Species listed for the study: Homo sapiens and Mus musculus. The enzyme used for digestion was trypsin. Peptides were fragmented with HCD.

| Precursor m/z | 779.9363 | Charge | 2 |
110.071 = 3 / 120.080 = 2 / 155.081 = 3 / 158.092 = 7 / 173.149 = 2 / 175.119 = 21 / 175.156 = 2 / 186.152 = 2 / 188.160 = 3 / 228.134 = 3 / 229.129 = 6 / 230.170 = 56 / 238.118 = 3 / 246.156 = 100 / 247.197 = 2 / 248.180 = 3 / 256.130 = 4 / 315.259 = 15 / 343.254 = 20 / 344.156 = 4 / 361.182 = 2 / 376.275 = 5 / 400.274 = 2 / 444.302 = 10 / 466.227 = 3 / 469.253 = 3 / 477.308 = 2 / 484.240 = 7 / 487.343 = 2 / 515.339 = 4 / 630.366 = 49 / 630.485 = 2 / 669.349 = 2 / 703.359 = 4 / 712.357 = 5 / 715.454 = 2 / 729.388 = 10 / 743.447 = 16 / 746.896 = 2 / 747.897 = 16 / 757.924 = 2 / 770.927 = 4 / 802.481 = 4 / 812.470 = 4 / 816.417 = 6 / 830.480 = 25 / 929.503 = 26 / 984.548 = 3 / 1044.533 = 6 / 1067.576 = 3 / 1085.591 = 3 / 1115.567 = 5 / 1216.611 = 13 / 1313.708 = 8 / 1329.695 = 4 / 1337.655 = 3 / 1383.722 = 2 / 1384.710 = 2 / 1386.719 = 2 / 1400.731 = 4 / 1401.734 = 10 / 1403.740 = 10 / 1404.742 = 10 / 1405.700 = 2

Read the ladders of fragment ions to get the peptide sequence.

In neutral form, the 2+ precursor at m/z 779.9363 has a mass of 1557.858 Da.

y ladder, read from the C-terminal end, beginning with water plus a proton (19.018):
y1 175.119: +156.101 = R
y2 246.156: +71.037 = A
y3 361.182: +115.026 = D
y? 729.388: +368.206 = an unresolved gap
y? 816.417: +87.029 = S
y? 929.503: +113.086 = L/I
y? 1044.533: +115.030 = D
y? 1115.567: +71.034 = A
y? 1216.611: +101.044 = T
What is left from the last y ion to MH+: 342.25 = L/I with the terminal +229.16

b ions in order from the N-terminus, measured from a proton (1.007):
b1 343.254: +342.247 = L/I with the terminal +229.16
b2 444.302: +101.048 = T
b3 515.339: +71.037 = A
b4 630.366: +115.027 = D
b5 743.447: +113.081 = L/I
b6 830.480: +87.033 = S
b8 984.548: +154.068 = a mass that would fit G + P
b9 1085.591: +101.043 = T
b11 1313.708: +228.117 = a mass that would fit D + L/I, or E + V
What is left from the last b ion to MH+ less water: 227.15 = a mass that would fit A + R, or L/I + N, or Q + V

Joining the ladders at b 1085.591 and y 361.182: 113.10 = L/I

So far the sequence reads [+229.1629]-LTADLS<154.068>TLDAR, with masses in place of the unread parts. Read L as L or I.

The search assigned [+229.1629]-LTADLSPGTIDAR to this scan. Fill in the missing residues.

Gap 154.068 -> PG (154.074)
Peptide mass: 1557.857 Da (calculated).

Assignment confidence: near certain
Fragment matches: 246.156 (y_2+); 230.170 (tag ion); 630.366 (b_4+); 929.503 (y_9+); 830.480 (b_6+); 175.119 (y_1+); 343.254 (b_1+); 743.447 (b_5+); 315.259 (a_1+); 1216.611 (y_12+); 444.302 (b_2+); 729.388 (y_7+); 1313.708 (b_11+); 484.240 (int PGTID); 158.092 (y_1-NH3+); 229.129 (y_2-NH3+); 1044.533 (y_10+); 816.417 (y_8+); 1115.567 (y_11+); 712.357 (y_7-NH3+); 515.339 (b_3+); 812.470 (b_6-H2O+); 256.130 (int PGT); 802.481 (a_6+); 344.156 (y_3-NH3+); 770.927 (parent-H2O++); 238.118 (int PGT-H2O); 1085.591 (b_9+); 984.548 (b_8+); 155.081 (int PG); 361.182 (y_3+); 715.454 (a_5+); 487.343 (a_3+)